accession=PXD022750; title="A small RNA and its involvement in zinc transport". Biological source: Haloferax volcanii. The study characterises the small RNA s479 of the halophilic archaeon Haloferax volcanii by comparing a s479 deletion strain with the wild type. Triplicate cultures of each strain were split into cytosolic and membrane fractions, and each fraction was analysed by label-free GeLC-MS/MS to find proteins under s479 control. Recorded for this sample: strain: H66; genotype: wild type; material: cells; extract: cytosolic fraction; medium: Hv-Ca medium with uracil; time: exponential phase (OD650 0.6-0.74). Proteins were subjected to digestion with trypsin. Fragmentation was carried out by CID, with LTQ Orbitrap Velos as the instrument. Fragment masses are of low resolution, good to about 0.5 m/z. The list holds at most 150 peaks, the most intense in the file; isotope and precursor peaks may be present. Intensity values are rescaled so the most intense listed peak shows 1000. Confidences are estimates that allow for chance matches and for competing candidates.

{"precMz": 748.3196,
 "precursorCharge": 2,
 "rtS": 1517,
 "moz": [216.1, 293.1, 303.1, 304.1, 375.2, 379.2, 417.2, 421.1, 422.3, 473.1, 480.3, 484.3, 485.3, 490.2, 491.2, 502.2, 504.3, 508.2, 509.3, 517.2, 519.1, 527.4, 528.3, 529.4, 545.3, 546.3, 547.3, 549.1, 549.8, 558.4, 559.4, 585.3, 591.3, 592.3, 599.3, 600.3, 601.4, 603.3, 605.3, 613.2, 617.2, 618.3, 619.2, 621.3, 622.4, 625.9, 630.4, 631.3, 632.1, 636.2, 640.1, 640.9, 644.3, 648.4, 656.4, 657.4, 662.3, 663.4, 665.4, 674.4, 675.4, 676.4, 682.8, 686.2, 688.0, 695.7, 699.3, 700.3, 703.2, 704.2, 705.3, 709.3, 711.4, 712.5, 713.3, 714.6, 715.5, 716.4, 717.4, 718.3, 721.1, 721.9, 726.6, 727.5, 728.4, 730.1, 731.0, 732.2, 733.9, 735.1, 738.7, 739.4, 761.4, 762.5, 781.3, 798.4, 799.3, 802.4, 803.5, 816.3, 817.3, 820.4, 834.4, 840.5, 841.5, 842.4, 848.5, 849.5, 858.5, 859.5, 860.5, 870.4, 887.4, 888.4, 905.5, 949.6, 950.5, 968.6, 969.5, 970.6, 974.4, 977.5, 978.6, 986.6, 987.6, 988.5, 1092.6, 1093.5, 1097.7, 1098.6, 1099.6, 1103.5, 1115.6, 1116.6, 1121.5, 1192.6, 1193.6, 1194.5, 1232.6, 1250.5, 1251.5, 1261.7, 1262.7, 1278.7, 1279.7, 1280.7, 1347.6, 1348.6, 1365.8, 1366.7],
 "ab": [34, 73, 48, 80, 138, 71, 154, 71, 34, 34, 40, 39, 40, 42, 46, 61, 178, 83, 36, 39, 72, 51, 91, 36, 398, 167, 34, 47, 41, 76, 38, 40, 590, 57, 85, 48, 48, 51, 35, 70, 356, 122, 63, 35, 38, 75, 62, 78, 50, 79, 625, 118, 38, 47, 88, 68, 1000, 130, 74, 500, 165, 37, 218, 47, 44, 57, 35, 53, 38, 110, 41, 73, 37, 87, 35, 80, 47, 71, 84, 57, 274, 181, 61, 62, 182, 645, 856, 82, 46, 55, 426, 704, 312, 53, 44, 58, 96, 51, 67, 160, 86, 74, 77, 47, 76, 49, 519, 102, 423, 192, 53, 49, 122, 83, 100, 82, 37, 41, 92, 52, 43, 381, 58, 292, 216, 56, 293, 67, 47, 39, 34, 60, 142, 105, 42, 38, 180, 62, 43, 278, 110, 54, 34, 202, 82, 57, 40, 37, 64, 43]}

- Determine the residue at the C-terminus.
  Arginine (R)

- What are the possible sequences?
  MNGTDESVASEAER - very high, 99%

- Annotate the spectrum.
  304.1: y2; 375.2: y3; 504.3: y4; 591.3: y5; 662.3: y6; 761.4: y7; 848.5: y8; 977.5: y9; 1092.6: y10; 1193.6: y11; 1250.5: y12; 682.8: y13++; 303.1: b3; 519.1: b5; 834.4: b8; 905.5: b9; 1121.5: b11; 644.3: y6-H2O; 1232.6: y12-H2O; 1347.6: y13-NH3; 502.2: b5-NH3; 631.3: b6-NH3; 816.3: b8-H2O; 887.4: b9-H2O; 974.4: b10-H2O; 1103.5: b11-H2O; 491.2: a5; 739.4: parent-H2O++; 592.3: y5 M+1; 663.4: y6 M+1; 762.5: y7 M+1; 849.5: y8 M+1; 978.6: y9 M+1; 1093.5: y10 M+1; 1194.5: y11 M+1; 1251.5: y12 M+1; 1348.6: y13-NH3 M+1

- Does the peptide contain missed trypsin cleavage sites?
  There are none.

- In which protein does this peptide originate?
  ABC transporter permease (JK351_14505, A0A8T5CEL9), residues 1 to 14.